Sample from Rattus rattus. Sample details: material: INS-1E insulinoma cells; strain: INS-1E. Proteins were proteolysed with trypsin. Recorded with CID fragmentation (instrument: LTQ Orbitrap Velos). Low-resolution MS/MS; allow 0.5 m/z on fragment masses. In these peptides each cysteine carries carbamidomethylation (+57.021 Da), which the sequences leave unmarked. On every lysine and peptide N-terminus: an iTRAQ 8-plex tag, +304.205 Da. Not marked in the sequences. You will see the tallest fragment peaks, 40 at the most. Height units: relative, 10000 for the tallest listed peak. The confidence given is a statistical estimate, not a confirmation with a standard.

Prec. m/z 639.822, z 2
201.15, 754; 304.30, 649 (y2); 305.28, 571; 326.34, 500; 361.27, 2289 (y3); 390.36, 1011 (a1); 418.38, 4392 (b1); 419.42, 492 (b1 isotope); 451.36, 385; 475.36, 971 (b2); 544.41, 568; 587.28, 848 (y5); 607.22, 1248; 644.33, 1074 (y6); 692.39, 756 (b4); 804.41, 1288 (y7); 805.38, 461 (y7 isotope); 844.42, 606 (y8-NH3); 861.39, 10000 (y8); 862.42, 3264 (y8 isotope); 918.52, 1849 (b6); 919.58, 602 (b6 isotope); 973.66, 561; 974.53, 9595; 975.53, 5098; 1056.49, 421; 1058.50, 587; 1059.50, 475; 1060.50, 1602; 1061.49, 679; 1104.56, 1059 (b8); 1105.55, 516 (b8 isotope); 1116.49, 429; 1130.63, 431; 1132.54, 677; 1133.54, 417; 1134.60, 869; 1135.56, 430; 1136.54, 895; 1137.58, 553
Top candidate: LGCGPEGER (confident)
Modified residues: only the fixed ones | Molecular formula: C45[13C]7H87N16[15N]O18S | Intensity explained: 54% | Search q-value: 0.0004 | Precursor neutral mass: 1277.629 Da | Order not shown by the fragments: P5-E6